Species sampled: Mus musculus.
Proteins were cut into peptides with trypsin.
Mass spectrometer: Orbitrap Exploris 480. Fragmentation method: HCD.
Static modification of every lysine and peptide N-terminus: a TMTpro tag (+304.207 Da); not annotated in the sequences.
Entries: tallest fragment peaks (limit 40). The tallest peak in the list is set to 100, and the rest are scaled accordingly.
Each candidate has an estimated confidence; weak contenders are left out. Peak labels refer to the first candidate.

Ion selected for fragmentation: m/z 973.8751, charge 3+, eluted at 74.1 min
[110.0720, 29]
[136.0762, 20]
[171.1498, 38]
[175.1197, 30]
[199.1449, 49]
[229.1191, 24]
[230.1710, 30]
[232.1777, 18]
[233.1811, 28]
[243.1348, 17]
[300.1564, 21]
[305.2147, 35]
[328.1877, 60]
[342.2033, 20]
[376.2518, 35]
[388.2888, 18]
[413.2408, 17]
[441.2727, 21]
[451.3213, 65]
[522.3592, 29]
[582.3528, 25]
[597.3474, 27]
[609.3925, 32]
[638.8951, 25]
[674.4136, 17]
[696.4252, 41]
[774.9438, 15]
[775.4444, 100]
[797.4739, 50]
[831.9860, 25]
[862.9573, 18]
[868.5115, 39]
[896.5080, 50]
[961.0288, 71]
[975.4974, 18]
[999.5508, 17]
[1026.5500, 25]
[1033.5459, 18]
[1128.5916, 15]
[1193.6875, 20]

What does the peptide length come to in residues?
Its length is 19 residues.

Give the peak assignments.
451.3213 -> y(1) +K, 522.3592 -> y(2) +A, 609.3925 -> y(3) +S, 696.4252 -> y(4) +S, 797.4739 -> y(5) +T, 868.5115 -> y(6) +A, 999.5508 -> y(7) +M, 1128.5916 -> y(8) +E, 376.2518 -> b(1) +A, 582.3528 -> b(5)(2+), 638.8951 -> b(6)(2+) +L, 674.4136 -> b(7)(2+) +A, 775.4444 -> b(9)(2+) +SD, 831.9860 -> b(10)(2+) +L, 896.5080 -> b(11)(2+) +E, 961.0288 -> b(12)(2+) +E, 1026.5500 -> b(13)(2+) +M, 229.1191 -> internal DL, 243.1348 -> internal EL, 305.2147 -> intact tag

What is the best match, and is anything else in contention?
APKEELASDLEEMATSSAK
Certainty: 0.99

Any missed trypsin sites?
1, namely after K3.

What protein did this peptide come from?
Nucleolar protein 56 (Nop56, Q9D6Z1), residues 506 to 524.